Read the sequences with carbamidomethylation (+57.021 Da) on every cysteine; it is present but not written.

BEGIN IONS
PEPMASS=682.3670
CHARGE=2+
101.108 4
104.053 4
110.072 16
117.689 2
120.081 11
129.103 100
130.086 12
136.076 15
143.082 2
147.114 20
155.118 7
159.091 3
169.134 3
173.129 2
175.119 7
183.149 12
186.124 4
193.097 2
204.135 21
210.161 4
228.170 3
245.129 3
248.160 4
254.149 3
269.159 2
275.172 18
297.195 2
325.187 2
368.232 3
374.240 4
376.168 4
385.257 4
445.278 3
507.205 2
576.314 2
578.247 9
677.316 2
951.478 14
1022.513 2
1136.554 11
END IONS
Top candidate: KVNAPFMMAVAGK (0.99)
Chemical formula: C61H102N16O15S2; Calculated monoisotopic mass: 1362.7152 Da; Explained intensity: 73%; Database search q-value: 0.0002; Protein match: Elongation factor 1-alpha (SMACR_03426, A0A8S8ZCE2); Species: Sordaria macrospora; Measured neutral mass: 1362.719 Da
Fragment annotation:
101.108 → a1
104.053 → immonium M
120.081 → immonium F
129.103 → y1-18
130.086 → y1-17
147.114 → y1
186.124 → y2-18
204.135 → y2
210.161 → b2-18
228.170 → b2
275.172 → y3
325.187 → b3-17
374.240 → y4
376.168 → internal PFM
445.278 → y5
507.205 → internal PFMM
576.314 → y6
578.247 → internal PFMMA
677.316 → internal PFMMAV
951.478 → y9
1022.513 → y10
1136.554 → y11

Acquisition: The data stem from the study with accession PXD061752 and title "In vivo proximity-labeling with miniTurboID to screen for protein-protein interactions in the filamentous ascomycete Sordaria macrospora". Taxon: Sordaria macrospora. The sample: material: mycelium, biotin affinity-enriched proteins; medium: Biomalt maize medium. The peptides result from digestion with trypsin. Measured on Q Exactive HF. Where isotope peaks gave a fragment's charge, it was converted to its singly charged m/z.